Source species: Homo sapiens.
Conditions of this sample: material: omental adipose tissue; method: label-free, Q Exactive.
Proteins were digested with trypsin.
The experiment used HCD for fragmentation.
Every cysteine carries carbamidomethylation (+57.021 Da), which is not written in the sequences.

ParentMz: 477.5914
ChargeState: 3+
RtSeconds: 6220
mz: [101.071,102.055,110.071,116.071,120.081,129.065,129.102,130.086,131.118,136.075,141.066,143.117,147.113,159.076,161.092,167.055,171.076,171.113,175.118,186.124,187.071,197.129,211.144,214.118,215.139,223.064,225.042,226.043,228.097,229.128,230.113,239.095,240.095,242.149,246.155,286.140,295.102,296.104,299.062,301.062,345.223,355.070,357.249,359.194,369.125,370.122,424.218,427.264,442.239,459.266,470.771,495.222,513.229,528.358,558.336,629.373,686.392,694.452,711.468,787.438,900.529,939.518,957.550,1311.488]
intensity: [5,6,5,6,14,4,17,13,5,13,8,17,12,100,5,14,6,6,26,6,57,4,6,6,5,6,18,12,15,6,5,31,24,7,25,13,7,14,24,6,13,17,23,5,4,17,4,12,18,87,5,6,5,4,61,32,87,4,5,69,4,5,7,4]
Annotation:
| m/z | ion |
|---|---|
| 175.118 | y1 |
| 246.155 | y2 |
| 345.223 | y3 |
| 459.266 | y4 |
| 558.336 | y5 |
| 629.373 | y6 |
| 686.392 | y7 |
| 787.438 | y8 |
| 900.529 | y9 |
| 957.550 | y10 |
| 187.071 | b2 |
| 286.140 | b3 |
| 229.128 | y2-NH3 |
| 442.239 | y4-NH3 |
| 939.518 | y10-H2O |
| 470.771 | y10-NH3++ |
| 513.229 | b6-H2O |
| 159.076 | a2 |
| 101.071 | internal GA-CO |
| 129.065 | internal GA |
| 143.117 | internal AV-CO |
| 171.113 | internal AV |
| 186.124 | internal VN-CO |
| 197.129 | internal LT-H2O |
| 214.118 | internal VN |
| 215.139 | internal LT |
| 230.113 | internal TGA |
| 359.194 | internal AVST |
Sequence: DAVSTGLTGAVNVAR, probability 0.99
Chemical formula: C59H103N19O22
Explained intensity: 63%
Backbone bonds with an ion: 12 of 14
From protein: Perilipin-4 (PLIN4, Q96Q06)
Residues: 236-250
Neutral mass: 1429.752 Da
Order not shown by the fragments: D1-A2, S4-T5